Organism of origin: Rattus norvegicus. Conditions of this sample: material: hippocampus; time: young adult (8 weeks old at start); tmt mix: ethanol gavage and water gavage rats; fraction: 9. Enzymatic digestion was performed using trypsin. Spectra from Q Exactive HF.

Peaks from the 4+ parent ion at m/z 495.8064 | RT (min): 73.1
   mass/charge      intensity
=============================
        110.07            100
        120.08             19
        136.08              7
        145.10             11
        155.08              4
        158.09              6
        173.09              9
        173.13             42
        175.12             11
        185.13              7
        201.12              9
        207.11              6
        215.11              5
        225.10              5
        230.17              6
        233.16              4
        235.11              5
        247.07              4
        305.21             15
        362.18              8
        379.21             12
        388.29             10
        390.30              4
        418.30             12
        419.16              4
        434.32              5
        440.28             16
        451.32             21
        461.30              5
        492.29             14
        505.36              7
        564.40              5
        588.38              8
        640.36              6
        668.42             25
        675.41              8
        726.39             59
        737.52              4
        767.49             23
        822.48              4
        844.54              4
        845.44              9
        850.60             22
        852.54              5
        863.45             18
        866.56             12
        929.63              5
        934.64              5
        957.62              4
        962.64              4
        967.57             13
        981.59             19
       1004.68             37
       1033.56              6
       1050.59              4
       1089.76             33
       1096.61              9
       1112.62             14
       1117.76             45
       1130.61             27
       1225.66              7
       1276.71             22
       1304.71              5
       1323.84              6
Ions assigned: 175.12 is y1 +R; 379.21 is y3 +FG; 492.29 is y4 +I; 726.39 is y6 +SF; 863.45 is y7 +H; 1033.56 is y9 +GL; 1130.61 is y10 +P; 418.30 is b1 +[TMTpro]-I; 850.60 is b2 +K[TMTpro]; 1004.68 is b4 +PG; 1117.76 is b5 +L; 158.09 is y1-NH3; 215.11 is y2-NH3; 362.18 is y3-NH3; 845.44 is y7-H2O; 1323.84 is b7-H2O; 390.30 is a1; 1089.76 is a5; 155.08 is int(PG); 207.11 is int(SF-CO); 225.10 is int(HS); 235.11 is int(SF); 110.07 is imm(H); 120.08 is imm(F); 305.21 is cleaved tag
Candidates, best first:
- [TMTpro]-IK[TMTpro]PGLHSFIFGR, 99%
Formula: C82[13C]14H152N20[15N]4O20; Calculated monoisotopic mass: 1979.1966 Da; Precursor error: -0.0 ppm; Explained intensity: 56%; Bonds covered: 9 of 11; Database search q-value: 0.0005; Observed mass: 1979.196 Da